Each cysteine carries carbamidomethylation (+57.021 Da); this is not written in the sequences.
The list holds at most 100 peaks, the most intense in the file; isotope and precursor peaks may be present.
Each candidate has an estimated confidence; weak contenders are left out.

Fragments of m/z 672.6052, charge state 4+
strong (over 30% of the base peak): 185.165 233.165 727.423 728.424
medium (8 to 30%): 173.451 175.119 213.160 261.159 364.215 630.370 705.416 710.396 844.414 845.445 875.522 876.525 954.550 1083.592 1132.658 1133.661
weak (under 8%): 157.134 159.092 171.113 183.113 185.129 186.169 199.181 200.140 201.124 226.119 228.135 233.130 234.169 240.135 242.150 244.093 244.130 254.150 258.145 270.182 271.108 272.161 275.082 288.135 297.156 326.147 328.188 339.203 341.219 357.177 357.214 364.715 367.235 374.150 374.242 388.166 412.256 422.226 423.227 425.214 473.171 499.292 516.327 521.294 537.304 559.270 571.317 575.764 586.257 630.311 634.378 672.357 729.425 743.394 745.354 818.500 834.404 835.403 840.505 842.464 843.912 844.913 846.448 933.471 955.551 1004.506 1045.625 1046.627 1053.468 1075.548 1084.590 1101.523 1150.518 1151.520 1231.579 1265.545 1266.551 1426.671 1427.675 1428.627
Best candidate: FLLNCVWTKEEALENIPNNVKR (secure)
Chemical formula: C120H191N33O35S | Precursor mass error: +0.6 ppm | Intensity explained: 43% | Bond coverage: 10 of 21 | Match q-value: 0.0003 | Protein: Pyruvate synthase (nifJ, D5RD18) | Location: 509-530 | Order taken from the database: F1-L2, N4-W7, T8-L13, N19-K21
Identified fragments: y6 727.423 | a2 233.165 | y6 iso1 728.424 | b2 261.159 | y6++ 364.215 | y8 954.550 | y1 175.119 | y6-NH3 710.396 | y5 630.370 | y9 1083.592 | y6 iso2 729.425 | immonium W 159.092 | internal LNC 388.166 | a2 iso1 234.169 | y6++ iso1 364.715 | y4 516.327 | y7 840.505 | y8 iso1 955.551 | b7 933.471 | internal NCV 374.150 | internal PNN 326.147 | y9 iso1 1084.590 | internal LEN 357.177 | b3 374.242 | internal PNNV 425.214 | b5-H2O 630.311
Likely interfering peptide: GLVAAVEAADAMVK, 2+, precursor 672.86. Ions: b2 171.113 | b3 270.182 | b4 341.219 | b5 412.256 | y8 834.404 | y10 1004.506 | y11 1075.548

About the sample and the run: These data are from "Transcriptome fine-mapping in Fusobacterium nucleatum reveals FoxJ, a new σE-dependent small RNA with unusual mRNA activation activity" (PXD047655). Sample from Fusobacterium nucleatum subsp. nucleatum ATCC 23726. Sample conditions: strain: ATCC 23726; material: cells; genome: NZ_CP028109.1. Enzyme used for proteolysis: trypsin. Fragmentation by HCD; spectra measured on Orbitrap Fusion.